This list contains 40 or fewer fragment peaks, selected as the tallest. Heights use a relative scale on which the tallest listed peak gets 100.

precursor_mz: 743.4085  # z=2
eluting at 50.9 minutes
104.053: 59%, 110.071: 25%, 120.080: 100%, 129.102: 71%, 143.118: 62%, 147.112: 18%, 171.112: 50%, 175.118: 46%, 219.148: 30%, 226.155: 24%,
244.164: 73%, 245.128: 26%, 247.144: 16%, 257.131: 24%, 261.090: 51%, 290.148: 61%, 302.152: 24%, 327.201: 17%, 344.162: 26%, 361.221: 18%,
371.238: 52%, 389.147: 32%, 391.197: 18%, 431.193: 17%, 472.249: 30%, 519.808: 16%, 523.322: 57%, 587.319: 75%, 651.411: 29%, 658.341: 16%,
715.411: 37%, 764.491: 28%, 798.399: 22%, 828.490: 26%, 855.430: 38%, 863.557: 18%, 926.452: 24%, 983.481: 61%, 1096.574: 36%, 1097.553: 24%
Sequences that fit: {"GIMEQVIKPVM(ox)PK": 0.99}
Modified residues: oxidation on M11
Monoisotopic mass: 1484.8095 Da
Precursor error: -4.7 ppm
Explained intensity: 48%
Backbone bonds with an ion: 9 of 12
Protein: S-adenosylmethionine synthase (metK, A0A0K2G880)
Residues: 198-210
Species: Nitrospira moscoviensis
Order not shown by the fragments: G1-I2, Q5-V6, P9-V10
Peak identities: 104.053 imm M; 129.102 y1-H2O; 143.118 a2; 147.112 y1; 171.112 b2; 226.155 y2-H2O; 244.164 y2; 302.152 b3; 327.201 y3-CH4SO; 344.162 internal PVM(ox); 389.147 internal MEQ; 391.197 y3; 431.193 b4; 523.322 y5-CH4SO; 587.319 y5; 651.411 y6-CH4SO; 715.411 y6; 828.490 y7

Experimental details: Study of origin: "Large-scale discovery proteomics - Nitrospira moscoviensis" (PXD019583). The sample was prepared from Nitrospira moscoviensis. Conditions of this sample: run type: fraction series; strain: M-1; genome: NZ_CP011801.1; material: cells; medium: NOB mineral salts medium with nitrite; setting: membrane bioreactor, steady state; extract: soluble protein fraction, high pH reversed-phase fractionated; fraction: high pH fraction 6. The enzyme used for digestion was trypsin. Instrument | Q Exactive.